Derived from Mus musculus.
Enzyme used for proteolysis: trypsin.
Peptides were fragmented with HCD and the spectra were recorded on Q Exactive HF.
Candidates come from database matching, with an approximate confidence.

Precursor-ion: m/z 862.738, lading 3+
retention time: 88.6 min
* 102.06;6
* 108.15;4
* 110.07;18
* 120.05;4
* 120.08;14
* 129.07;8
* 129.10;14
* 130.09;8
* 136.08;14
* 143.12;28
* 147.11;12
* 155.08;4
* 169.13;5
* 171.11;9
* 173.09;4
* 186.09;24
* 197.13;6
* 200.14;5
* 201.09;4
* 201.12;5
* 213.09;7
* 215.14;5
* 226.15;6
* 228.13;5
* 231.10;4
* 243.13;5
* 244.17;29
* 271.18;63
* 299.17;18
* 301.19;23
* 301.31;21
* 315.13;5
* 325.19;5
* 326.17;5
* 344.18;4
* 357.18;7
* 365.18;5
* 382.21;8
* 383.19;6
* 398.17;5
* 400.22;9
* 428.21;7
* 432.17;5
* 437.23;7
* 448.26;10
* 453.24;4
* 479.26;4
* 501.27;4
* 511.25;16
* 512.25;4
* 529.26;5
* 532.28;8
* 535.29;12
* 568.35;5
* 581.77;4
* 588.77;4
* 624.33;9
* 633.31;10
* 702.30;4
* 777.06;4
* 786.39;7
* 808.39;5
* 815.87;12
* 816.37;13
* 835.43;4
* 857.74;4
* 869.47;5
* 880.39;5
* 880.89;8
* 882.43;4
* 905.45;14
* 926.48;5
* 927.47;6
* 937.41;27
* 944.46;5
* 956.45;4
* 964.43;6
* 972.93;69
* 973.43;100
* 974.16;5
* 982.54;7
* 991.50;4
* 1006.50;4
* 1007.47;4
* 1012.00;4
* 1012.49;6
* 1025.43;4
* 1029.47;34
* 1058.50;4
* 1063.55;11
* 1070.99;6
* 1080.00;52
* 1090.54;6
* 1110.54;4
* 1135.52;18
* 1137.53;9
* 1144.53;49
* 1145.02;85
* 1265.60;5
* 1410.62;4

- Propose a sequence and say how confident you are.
  AGGIETIANEYSDRCTPACVSFGPK [high, 99%]

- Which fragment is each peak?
  102.06: Imm-E
120.08: Imm-F
129.07: b2
129.10: y1-H2O
130.09: y1-NH3
136.08: Imm-Y
143.12: internal GI-CO
147.11: y1
155.08: internal GP
171.11: internal GI
186.09: b3
197.13: internal TI-H2O
213.09: internal ET-H2O
215.14: internal TI
226.15: y2-H2O
228.13: internal GGI
231.10: internal ET
243.13: internal IE
244.17: y2
271.18: a4
299.17: b4
301.19: y3
315.13: internal ANE
326.17: internal IET-H2O
344.18: internal IET
357.18: internal GGIE
400.22: a5
428.21: b5
448.26: y4
501.27: a6
511.25: b6-H2O
529.26: b6
535.29: y5
624.33: b7-H2O
633.31: y12^2
808.39: y8
815.87: y15^2
816.37: y15^2+i
880.39: y16^2
880.89: b17-H2O^2
905.45: y9
937.41: y17^2
972.93: y18^2
973.43: y18^2+i
1006.50: y10
1029.47: y19^2
1070.99: y20-H2O^2
1080.00: y20^2
1135.52: y21-H2O^2
1144.53: y21^2
1145.02: y21^2+i
1265.60: y12

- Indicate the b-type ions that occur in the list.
  b2, b3, b4, b5 and b6.

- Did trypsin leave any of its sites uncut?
  Count: 1. Location: after R14.

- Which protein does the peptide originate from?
  Heat shock 70 kDa protein 4 (Hspa4, Q61316), residues 20 to 44.